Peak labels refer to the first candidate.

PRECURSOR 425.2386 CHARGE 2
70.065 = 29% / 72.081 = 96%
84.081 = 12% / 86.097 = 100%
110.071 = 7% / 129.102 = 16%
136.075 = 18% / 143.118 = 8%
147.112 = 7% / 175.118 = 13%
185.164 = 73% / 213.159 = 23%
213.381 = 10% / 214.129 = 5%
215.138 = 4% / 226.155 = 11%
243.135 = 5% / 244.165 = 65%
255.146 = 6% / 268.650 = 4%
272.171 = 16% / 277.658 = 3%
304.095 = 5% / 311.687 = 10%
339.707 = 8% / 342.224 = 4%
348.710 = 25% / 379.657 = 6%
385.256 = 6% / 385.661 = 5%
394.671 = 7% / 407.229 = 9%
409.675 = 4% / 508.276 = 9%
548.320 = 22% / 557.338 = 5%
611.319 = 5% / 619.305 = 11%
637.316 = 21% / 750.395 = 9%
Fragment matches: imm P at 70.065; imm V at 72.081; imm K-NH3 at 84.081; imm L/I at 86.097; y1-H2O at 129.102; imm Y at 136.075; y1 at 147.112; a2 at 185.164; b2 at 213.159; internal LE-CO at 215.138; y2-H2O at 226.155; internal LE at 243.135; y2 at 244.165; y3 at 407.229; y4 at 508.276; y5-H2O at 619.305; y5 at 637.316; y6 at 750.395
Proposed peptide: VLETYPK
Match probability: 0.99
Modified residues: none
Theoretical neutral mass: 848.4644 Da
Share of listed intensity explained: 74%
Bond coverage: 6 of 6
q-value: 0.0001
Measured neutral mass: 848.463 Da
Order not shown by the fragments: none

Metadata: Sample species: Maribacter sp. MAR_2009_72. The sample: strain: MAR_2009_72 (DSM 29384); material: cells; medium: HaHa_100V with 0.3 g/L casamino acids; treatment: galactose; dose: 2 g/L; time: harvest at OD600 0.25. The protease here was trypsin. MS/MS on Q Exactive HF, fragmentation by HCD.